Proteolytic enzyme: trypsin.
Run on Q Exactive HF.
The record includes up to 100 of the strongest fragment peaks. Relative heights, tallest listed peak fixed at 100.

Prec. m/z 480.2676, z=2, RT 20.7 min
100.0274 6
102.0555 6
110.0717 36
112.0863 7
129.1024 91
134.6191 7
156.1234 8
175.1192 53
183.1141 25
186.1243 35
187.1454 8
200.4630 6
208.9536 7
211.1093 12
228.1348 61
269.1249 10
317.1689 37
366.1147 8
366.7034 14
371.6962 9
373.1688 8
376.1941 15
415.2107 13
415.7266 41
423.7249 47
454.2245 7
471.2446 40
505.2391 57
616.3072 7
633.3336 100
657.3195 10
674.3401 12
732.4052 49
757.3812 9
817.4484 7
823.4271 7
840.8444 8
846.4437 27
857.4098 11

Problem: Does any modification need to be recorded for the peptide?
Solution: No, nothing to report.

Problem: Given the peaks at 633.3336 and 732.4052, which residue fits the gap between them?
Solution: The residue mass of valine (V) is 99.0684, which matches the gap of 99.0716.

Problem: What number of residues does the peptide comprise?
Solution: It has 8 residues.

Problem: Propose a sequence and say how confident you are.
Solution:
#1 INVKENSR (prob. 99%)

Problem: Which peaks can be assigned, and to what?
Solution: y1 = 175.1192, y3 = 376.1941, y4 = 505.2391, y5 = 633.3336, y5(2+) = 317.1689, y6 = 732.4052, y6(2+) = 366.7034, y7 = 846.4437, y7(2+) = 423.7249, b2 = 228.1348, y5-17 = 616.3072, y7-17(2+) = 415.2107, b2-17 = 211.1093, immonium E = 102.0555, immonium R-17 = 112.0863

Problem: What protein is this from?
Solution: Heat shock 70 kDa protein 4L (HSPA4L, O95757), residues 254 to 261.

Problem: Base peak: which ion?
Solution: The signal at m/z 633.3336 corresponds to y5, namely the last 5 residues (KENSR), charge 1+.